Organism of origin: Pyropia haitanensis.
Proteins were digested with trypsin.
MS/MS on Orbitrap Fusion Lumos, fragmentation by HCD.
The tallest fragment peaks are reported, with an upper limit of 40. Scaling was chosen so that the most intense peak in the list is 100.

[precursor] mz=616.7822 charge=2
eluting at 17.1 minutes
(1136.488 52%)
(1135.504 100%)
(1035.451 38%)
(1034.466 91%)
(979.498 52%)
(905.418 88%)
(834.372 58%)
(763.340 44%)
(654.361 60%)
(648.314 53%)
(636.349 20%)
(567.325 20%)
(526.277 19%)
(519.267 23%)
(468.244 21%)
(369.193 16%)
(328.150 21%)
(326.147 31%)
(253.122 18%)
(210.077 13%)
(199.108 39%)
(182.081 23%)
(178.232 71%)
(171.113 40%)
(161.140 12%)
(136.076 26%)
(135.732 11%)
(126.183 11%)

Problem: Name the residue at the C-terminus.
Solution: Arginine [R].

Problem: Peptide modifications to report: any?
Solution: No modification to report.

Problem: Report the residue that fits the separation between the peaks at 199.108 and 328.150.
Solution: Subtraction gives 129.042, which matches the residue mass of glutamate (E) (129.043).

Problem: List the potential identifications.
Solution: PTEAADEWTGR 99%

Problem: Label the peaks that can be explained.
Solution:
519.267 → y4
648.314 → y5
763.340 → y6
834.372 → y7
905.418 → y8
1034.466 → y9
1135.504 → y10
199.108 → b2
328.150 → b3
171.113 → a2

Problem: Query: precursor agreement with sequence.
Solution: Expected m/z 616.7807; deviation +2.4 ppm.

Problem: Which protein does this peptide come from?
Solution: Uncharacterized protein (I4F81_007068, A0ACC3C3Y6, Pyropia yezoensis), residues 402 to 412.

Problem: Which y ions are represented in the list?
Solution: y4, y5, y6, y7, y8, y9 and y10.

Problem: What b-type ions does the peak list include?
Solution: b2 and b3.